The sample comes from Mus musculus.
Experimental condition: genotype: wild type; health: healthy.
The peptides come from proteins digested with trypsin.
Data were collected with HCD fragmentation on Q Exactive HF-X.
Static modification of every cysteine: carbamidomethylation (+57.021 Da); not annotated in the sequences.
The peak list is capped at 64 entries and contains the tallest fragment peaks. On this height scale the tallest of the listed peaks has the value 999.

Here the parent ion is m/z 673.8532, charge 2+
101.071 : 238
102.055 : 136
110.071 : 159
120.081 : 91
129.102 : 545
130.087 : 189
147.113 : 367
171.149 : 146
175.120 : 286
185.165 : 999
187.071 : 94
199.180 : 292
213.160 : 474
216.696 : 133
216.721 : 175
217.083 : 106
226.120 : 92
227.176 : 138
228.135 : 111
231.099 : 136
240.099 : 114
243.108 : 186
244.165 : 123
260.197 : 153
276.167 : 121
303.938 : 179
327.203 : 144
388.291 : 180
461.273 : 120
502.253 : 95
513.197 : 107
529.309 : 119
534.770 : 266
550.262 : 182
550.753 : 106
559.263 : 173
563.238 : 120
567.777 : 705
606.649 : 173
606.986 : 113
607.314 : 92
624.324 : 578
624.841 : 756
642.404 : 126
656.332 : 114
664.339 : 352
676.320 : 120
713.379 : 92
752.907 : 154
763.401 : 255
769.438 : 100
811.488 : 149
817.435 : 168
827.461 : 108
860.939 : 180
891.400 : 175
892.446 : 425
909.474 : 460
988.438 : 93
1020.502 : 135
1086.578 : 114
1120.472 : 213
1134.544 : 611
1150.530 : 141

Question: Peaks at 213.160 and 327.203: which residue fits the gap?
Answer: It works out to 114.043, which fits asparagine (N) (residue mass 114.043).

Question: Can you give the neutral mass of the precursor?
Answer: In daltons, 1345.692, from (m/z − 1.00728) × 2.

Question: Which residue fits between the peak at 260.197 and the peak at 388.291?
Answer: Gap of 128.094 observed, consistent with residue mass 128.095 for lysine (K).

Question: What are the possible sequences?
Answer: VLNQEEMDKIK
Match probability: 99%

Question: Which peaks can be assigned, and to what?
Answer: 101.071 is imm Q, 102.055 is imm E, 129.102 is y1-H2O, 130.087 is y1-NH3, 147.113 is y1, 185.165 is a2, 213.160 is b2, 260.197 is y2, 327.203 is b3, 388.291 is y3, 559.263 is y9-NH3++, 567.777 is y9++, 624.324 is y10++, 763.401 is y6, 892.446 is y7, 1020.502 is y8, 1134.544 is y9

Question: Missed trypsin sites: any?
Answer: The missed-cleavage count is 1, with no cut after K9.

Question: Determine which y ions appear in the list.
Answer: y1, y2, y3, y6, y7, y8, y9 and y10.

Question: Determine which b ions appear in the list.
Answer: b2 and b3.

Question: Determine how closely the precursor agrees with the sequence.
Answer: By calculation the m/z is 673.8529, which means an error of +0.5 ppm.